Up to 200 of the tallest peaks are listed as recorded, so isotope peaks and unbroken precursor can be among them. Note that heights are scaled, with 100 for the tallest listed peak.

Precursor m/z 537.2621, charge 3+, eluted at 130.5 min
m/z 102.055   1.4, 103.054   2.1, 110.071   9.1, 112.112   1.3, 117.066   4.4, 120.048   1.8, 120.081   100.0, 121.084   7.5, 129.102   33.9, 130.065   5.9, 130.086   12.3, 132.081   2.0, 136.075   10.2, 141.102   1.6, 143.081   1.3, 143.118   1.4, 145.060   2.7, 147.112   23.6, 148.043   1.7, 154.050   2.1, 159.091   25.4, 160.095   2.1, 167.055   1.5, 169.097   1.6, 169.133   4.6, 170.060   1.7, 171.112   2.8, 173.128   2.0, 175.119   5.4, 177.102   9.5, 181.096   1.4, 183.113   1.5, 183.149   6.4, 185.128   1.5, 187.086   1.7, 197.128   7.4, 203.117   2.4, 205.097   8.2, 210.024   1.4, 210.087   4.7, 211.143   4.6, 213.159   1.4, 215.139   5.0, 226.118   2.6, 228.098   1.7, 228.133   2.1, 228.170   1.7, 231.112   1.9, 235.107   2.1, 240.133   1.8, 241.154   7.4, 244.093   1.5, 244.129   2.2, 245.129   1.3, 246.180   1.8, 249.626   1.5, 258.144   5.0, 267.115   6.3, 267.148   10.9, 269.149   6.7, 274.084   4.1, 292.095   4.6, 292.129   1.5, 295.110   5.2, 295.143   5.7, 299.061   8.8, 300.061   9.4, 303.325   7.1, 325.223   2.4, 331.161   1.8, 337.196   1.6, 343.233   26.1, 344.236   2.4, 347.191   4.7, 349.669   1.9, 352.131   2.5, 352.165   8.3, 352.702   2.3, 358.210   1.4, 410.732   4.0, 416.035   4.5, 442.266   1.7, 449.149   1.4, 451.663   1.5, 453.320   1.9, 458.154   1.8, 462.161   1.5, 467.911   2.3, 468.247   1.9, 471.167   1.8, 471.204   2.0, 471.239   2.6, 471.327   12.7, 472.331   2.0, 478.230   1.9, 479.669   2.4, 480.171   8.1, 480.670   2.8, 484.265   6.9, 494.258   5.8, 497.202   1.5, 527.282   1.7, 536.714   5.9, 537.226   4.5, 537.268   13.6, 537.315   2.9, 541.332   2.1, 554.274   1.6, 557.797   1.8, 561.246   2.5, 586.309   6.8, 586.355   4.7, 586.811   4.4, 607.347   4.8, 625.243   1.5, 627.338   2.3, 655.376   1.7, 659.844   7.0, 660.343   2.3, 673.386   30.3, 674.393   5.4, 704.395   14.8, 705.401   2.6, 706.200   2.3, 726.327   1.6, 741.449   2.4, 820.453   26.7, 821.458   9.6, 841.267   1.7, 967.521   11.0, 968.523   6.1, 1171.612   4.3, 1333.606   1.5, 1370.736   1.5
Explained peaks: 147.112 -> y1 | 246.180 -> y2 | 343.233 -> y3 | 471.327 -> y4 | 586.355 -> y5 | 673.386 -> y6 | 337.196 -> y6++ | 820.453 -> y7 | 410.732 -> y7++ | 967.521 -> y8 | 484.265 -> y8++ | 557.797 -> y9++ | 1171.612 -> y10 | 586.309 -> y10++ | 659.844 -> y11++ | 145.060 -> b2 | 292.095 -> b3 | 129.102 -> y1-H2O | 130.086 -> y1-NH3 | 228.170 -> y2-H2O | 325.223 -> y3-H2O | 453.320 -> y4-H2O | 655.376 -> y6-H2O | 228.098 -> b3-CH4SO | 274.084 -> b3-H2O | 625.243 -> b6-H2O | 726.327 -> b7-CH4SO | 117.066 -> a2 | 169.133 -> internal PV-CO | 177.102 -> internal FG-CO | 197.128 -> internal PV | 205.097 -> internal FG | 235.107 -> internal FS | 244.129 -> internal DK | 267.115 -> internal M[+15.9949]F-CO | 267.148 -> internal FF-CO | 295.110 -> internal M[+15.9949]F | 295.143 -> internal FF | 331.161 -> internal SDK | 352.131 -> internal M[+15.9949]FG | 352.165 -> internal FGF | 478.230 -> internal FSDK | 497.202 -> internal FFSD | 120.081 -> imm F | 121.084 -> imm F isotope | 344.236 -> y3 isotope | 472.331 -> y4 isotope | 586.811 -> y10++ isotope | 660.343 -> y11++ isotope | 674.393 -> y6 isotope | 821.458 -> y7 isotope | 968.523 -> y8 isotope
Assignment: GSM[+15.9949]FGFFFSDKPVK
Confidence in the match: 0.99
Bonds covered: 12 of 13
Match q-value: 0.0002
Order not fixed by the main ion series: G1-S2
Apparently also in the isolation window: KLEAVVKDPASDWPLFAEK, 4+, precursor 536.54. Ions: 347.191 -> y3 | 442.266 -> b4 | 494.258 -> y4 | 541.332 -> b5 | 607.347 -> y5 | 704.395 -> y6

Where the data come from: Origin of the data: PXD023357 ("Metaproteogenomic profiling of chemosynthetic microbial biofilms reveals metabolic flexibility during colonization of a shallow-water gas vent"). The sample: organism: microbial mat metagenome (Epsilon- and Gammaproteobacteria); material: filamentous microbial biofilm; setting: shallow-water marine gas vent, about 3 m depth; extract: total protein, Laemmli buffer and urea, in-gel trypsin digest; method: label-free nanoLC-MS/MS, C18, Q Exactive HF, data-dependent acquisition. The protease used was trypsin.